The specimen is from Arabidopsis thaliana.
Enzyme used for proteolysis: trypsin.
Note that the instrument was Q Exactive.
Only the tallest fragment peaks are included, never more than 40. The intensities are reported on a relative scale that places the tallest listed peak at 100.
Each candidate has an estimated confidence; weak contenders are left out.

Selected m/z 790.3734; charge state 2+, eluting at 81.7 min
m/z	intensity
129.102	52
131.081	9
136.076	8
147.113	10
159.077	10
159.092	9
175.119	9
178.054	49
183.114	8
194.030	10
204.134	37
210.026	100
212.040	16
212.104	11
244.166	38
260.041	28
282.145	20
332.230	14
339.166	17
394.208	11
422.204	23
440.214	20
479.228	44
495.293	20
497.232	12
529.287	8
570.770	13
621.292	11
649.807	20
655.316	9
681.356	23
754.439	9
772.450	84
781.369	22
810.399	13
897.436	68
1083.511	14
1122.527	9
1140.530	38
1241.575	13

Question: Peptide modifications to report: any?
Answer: Yes. On the peptide: cyclisation to pyroglutamate on the N-terminus.

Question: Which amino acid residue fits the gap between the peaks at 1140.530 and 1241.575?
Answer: The gap equals 101.045 and corresponds to threonine (T), which has a residue mass of 101.048.

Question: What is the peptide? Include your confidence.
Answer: (pyro)-QVAGTGWSEGEYKGK, confident, 99%

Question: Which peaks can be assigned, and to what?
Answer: 897.436 = y_8 | 129.102 = y_1-18 | 479.228 = b_6-18 | 1140.530 = y_10 | 204.134 = y_2 | 681.356 = y_6 | 422.204 = b_5-18 | 781.369 = parent-18^2 | 495.293 = y_4 | 649.807 = y_12^2 | 440.214 = b_5 | 282.145 = b_3 | 339.166 = b_4 | 1083.511 = y_9 | 332.230 = y_3 | 810.399 = y_7 | 570.770 = y_10^2 | 1241.575 = y_11 | 497.232 = b_6 | 621.292 = y_11^2 | 159.077 = internal GT | 147.113 = y_1 | 159.092 = W immonium | 131.081 = internal GT-28 | 1122.527 = y_10-18 | 136.076 = Y immonium | 183.114 = a_2

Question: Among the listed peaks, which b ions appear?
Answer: b3, b4, b5 and b6.